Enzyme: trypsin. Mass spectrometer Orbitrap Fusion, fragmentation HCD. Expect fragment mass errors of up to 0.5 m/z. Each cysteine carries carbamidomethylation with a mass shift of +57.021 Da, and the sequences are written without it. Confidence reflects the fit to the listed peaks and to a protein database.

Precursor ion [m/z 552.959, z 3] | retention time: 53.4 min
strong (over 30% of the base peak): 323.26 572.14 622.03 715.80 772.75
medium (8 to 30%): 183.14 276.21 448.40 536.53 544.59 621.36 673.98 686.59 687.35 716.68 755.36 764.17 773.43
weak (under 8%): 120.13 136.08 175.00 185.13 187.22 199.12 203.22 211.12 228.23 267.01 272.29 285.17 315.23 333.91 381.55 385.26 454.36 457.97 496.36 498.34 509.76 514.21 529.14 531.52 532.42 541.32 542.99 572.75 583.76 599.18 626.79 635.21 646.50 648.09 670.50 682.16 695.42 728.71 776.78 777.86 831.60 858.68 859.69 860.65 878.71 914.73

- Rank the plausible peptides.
  INGMVAGRPDWVVSR
Probability correct: 99%

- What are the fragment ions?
  175.00	y1
646.50	y5
536.53	y9 2+
572.14	y10 2+
621.36	y11 2+
686.59	y12 2+
715.80	y13 2+
772.75	y14 2+
228.23	b2
285.17	b3
211.12	b2-NH3

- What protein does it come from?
  Isoleucine--tRNA ligase (ileS, A0AAX3WNY5), residues 496 to 510.

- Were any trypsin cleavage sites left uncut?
  No missed cleavages.

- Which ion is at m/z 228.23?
  m/z 228.23 represents b2, namely the first 2 residues (IN), charge 1+.

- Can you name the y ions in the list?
  y1, y5, y9, y10, y11, y12, y13 and y14.